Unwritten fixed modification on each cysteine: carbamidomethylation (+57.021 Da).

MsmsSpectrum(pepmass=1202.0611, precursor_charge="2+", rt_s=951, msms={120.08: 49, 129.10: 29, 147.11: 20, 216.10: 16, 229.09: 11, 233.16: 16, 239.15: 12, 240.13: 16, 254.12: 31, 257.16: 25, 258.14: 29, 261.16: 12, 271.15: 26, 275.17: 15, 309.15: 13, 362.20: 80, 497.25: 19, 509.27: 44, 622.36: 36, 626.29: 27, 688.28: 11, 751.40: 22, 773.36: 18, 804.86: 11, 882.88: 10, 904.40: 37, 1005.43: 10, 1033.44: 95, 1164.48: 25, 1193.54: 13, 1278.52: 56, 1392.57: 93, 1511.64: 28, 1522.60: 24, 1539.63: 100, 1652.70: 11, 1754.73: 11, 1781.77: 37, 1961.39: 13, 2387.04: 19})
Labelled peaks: 147.11 -> y1 +K, 275.17 -> y2 +Q, 362.20 -> y3 +S, 509.27 -> y4 +F, 622.36 -> y5 +L, 751.40 -> y6 +E, 271.15 -> b2 +NR, 497.25 -> b4 +PE, 626.29 -> b5 +E, 773.36 -> b6 +F, 904.40 -> b7 +M, 1033.44 -> b8 +E, 1164.48 -> b9 +M, 1278.52 -> b10 +N, 1392.57 -> b11 +N, 1539.63 -> b12 +F, 1652.70 -> b13 +I, 1781.77 -> b14 +E, 129.10 -> y1-H2O, 257.16 -> y2-H2O, 258.14 -> y2-NH3, 254.12 -> b2-NH3, 1522.60 -> b12-NH3, 882.88 -> b14-NH3²⁺, 1511.64 -> a12, 1193.54 -> p-NH3²⁺, 216.10 -> internal SQ, 229.09 -> internal NN, 233.16 -> internal FI-CO, 261.16 -> internal FI, 120.08 -> imm(F)
Potential peptides: {"NRPEEFMEMNNFIELFSQK": "99%"}
PTMs: none; Molecular formula: C106H159N27O33S2; Theoretical neutral mass: 2402.1035 Da; Precursor mass error: +1.7 ppm; Intensity explained: 90%; Bonds covered: 16 of 18; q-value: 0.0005; Observed mass: 2402.108 Da; Stretches of unproven order: N1-R2, P3-E4

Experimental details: The proteins had been digested by trypsin. Acquired on Orbitrap Fusion Lumos.